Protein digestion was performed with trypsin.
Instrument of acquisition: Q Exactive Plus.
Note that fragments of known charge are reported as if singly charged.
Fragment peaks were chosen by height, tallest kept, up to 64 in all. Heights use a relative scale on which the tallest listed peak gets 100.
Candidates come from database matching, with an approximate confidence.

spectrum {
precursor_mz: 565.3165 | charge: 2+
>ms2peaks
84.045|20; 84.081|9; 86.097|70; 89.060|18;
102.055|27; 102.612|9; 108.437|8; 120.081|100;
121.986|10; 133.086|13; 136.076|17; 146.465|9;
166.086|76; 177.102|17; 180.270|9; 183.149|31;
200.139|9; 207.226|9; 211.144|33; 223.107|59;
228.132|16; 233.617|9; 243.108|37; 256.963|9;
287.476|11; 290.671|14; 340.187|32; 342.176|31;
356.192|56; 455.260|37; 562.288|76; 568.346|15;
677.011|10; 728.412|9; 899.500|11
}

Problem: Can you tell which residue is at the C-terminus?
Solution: Phenylalanine, F.

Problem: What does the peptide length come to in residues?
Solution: 10 residues in total.

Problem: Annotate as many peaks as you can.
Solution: 166.086 = y1 +F | 223.107 = y2 +G | 562.288 = y5 +PLE | 228.132 = b2 +IN | 356.192 = b3 +Q | 455.260 = b4 +V | 568.346 = b5 +L | 200.139 = a2 | 183.149 = int(LP-CO) | 211.144 = int(LP) | 243.108 = int(NQ) | 340.187 = int(PLE) | 342.176 = int(NQV) | 84.045 = immonium E-H2O | 86.097 = immonium L/I | 102.055 = immonium E | 120.081 = immonium F

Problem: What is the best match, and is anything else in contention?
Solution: INQVLPLEGF (99%)